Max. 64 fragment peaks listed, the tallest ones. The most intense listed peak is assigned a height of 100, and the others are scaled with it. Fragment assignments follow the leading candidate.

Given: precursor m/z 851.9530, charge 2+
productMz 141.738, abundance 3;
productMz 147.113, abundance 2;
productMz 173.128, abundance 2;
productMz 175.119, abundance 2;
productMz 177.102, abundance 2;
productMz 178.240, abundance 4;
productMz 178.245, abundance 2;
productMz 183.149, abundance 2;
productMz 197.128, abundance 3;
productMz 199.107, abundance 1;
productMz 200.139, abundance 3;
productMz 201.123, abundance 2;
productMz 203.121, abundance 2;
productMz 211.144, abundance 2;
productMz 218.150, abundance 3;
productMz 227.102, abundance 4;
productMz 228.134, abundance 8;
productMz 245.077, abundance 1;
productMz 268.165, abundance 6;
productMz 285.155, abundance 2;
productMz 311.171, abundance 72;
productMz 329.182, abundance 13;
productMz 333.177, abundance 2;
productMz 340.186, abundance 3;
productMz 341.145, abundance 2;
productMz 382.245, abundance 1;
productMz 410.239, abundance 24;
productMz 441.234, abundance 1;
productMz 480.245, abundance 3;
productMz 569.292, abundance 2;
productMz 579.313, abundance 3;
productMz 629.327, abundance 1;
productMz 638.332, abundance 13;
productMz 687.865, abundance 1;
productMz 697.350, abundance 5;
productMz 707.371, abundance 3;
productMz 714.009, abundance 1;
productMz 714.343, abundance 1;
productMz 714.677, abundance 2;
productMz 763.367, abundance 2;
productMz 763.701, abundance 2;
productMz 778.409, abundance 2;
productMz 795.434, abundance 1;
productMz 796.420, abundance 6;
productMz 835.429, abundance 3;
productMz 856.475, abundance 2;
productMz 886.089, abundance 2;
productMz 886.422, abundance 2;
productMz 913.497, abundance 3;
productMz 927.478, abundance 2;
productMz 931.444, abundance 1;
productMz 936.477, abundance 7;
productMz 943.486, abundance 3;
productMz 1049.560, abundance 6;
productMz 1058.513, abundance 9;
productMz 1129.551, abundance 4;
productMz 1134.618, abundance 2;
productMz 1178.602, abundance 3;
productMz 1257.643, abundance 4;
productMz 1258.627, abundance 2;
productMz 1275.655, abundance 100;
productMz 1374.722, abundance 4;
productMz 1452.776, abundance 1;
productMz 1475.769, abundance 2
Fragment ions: y1 +K = 147.11, y2 +A = 218.15, y3 +D = 333.18, y4 +F = 480.25, y5 +V = 579.31, y6 +Q = 707.37, y7 +Q = 835.43, y8 +T = 936.48, y9 +L = 1049.56, y10 +E = 1178.60, y11 +P = 1275.66, y11++ = 638.33, y12 +V = 1374.72, y12++ = 687.87, y13 +T = 1475.77, b2 +(carb)-AL = 228.13, b3 +T = 329.18, y2-NH3 = 201.12, y11-H2O = 1257.64, y11-NH3 = 1258.63, y11-H2O++ = 629.33, b3-H2O = 311.17, b4-H2O = 410.24, a2 = 200.14, int(VP) = 197.13, int(PE-CO) = 199.11, int(PE) = 227.10, int(PEL) = 340.19, int(PELT) = 441.23, int(PELTQ) = 569.29, int(PELTQQ) = 697.35
Likeliest peptide: (carb)-ALTVPELTQQVFDAK
Assignment confidence: 85%
Modifications: carbamylation on the N-terminus | Chemical formula: C76H123N19O25 | Precursor error: -1.4 ppm | Backbone bonds with an ion: 13 of 14 | Protein match: Tubulin beta chain (TUBB, P07437) | Taxon: Homo sapiens | Neutral mass: 1701.891 Da

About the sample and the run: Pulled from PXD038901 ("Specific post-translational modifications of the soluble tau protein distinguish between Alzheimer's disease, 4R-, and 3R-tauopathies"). Derived from Homo sapiens. The sample: material: post mortem brain cortex. Enzyme used for proteolysis: trypsin. For these measurements the instrument was Orbitrap Fusion Lumos and fragmentation was done by HCD.